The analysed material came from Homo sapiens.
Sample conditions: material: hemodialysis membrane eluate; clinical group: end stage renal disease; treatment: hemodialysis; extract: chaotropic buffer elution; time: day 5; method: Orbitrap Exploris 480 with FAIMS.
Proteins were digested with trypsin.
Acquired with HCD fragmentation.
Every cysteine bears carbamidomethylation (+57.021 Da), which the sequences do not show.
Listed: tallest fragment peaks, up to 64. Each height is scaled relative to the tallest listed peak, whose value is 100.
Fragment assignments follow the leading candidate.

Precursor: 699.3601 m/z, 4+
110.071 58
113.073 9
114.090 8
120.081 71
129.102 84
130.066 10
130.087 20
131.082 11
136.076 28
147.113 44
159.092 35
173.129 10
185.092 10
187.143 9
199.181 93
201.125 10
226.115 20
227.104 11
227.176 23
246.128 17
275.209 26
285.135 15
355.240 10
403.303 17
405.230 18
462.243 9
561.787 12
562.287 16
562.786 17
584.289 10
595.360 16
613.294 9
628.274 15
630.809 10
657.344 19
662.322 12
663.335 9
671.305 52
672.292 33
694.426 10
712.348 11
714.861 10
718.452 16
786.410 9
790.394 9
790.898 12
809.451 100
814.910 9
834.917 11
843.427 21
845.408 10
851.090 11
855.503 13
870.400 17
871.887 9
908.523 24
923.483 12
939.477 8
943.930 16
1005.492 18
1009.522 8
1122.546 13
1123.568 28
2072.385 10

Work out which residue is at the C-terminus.
K, that is, lysine.

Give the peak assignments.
{"y1 +K": 147.113, "y2 +K": 275.209, "y3 +K": 403.303, "y6 +TVD": 718.452, "y7 +H": 855.503, "y12++": 657.344, "y13++ +D": 714.861, "y15++ +SL": 814.910, "y16++ +G": 843.427, "b2 +LI": 227.176, "b3 +Q": 355.240, "b7": 923.483, "b7++": 462.243, "y1-H2O": 129.102, "y1-NH3": 130.087, "y16-NH3++": 834.917, "a2": 199.181, "imm(H)": 110.071, "imm(F)": 120.081, "imm(W)": 159.092}

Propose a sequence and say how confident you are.
1. LIQFHFHWGSLDGQGSEHTVDKKK [99%]